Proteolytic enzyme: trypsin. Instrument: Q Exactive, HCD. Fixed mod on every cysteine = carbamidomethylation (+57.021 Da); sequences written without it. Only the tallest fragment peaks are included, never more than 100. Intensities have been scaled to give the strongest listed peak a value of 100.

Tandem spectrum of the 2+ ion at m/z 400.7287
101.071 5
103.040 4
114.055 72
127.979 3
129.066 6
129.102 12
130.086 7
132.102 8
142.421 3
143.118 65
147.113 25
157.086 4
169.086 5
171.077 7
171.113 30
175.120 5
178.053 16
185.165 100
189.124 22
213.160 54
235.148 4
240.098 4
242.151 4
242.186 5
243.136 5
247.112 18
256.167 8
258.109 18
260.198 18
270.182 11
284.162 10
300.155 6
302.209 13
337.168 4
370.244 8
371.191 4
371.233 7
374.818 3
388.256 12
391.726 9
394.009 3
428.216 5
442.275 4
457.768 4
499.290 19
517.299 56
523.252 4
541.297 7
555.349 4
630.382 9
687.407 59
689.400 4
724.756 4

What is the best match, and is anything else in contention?
[+42.0106]-AGLEQLK
Probability correct: 99%
Other candidates: n/a

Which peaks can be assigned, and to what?
- imm Q, 101.071
- b1+, 114.055
- y1-H2O+, 129.102
- y1-NH3+, 130.086
- y1+, 147.113
- b2+, 171.077
- y2-H2O+, 242.186
- a3+, 256.167
- y2+, 260.198
- b3+, 284.162
- int. GLE, 300.155
- y3-H2O+, 370.244
- int. LEQ, 371.191
- y3-NH3+, 371.233
- y3+, 388.256
- prec-H2O++, 391.726
- int. GLEQ, 428.216
- y4-H2O+, 499.290
- y4+, 517.299
- b5-H2O+, 523.252
- y5+, 630.382
- y6+, 687.407

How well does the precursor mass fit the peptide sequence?
m/z calculated: 400.7293. Resulting error: -1.4 ppm.

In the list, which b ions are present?
b1, b2 and b3.

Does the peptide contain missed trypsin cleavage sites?
No site was missed.